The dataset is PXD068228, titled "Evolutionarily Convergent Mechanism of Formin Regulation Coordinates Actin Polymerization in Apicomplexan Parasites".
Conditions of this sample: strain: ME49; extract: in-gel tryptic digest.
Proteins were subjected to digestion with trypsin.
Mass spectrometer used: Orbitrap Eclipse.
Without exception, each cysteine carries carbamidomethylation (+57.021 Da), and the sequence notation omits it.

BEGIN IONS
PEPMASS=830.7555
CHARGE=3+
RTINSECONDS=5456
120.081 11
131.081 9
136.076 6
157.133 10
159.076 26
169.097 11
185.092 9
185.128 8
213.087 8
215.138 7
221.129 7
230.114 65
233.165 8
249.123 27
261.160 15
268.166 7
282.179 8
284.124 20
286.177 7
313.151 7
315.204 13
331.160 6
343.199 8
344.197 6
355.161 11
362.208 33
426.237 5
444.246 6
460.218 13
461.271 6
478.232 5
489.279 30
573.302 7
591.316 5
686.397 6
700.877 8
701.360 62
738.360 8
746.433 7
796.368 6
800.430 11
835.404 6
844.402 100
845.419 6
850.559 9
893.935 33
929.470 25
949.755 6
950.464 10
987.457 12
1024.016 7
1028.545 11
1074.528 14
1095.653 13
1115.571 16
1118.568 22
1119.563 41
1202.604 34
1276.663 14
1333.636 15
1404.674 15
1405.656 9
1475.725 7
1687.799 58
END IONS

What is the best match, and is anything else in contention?
SAAITFLVPDAAMSSVEVPDGERK
Conf.: confident

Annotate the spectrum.
120.08	imm. F
131.08	a2
157.13	int. AI-CO
159.08	b2
185.09	int. PD-CO
185.13	int. AI
213.09	int. PD
215.14	int. IT
221.13	int. TF-CO
230.11	b3
233.17	int. FL-CO
249.12	int. TF
261.16	int. FL
268.17	int. AIT-H2O
284.12	int. PDA
286.18	int. AIT
315.20	a4
343.20	b4
344.20	int. ITF-H2O
355.16	int. PDAA
362.21	int. ITF
426.24	b5-H2O
444.25	b5
489.28	y4
573.30	b6-H2O
591.32	b6
686.40	b7-H2O
701.36	y6
738.36	y14^2
800.43	y7
835.40	y16-H2O^2
844.40	y16^2
893.94	y17^2
929.47	y8
1024.02	y19^2
1028.55	y9
1074.53	y20^2
1115.57	y10
1202.60	y11
1333.64	y12
1404.67	y13
1475.73	y14
1687.80	y16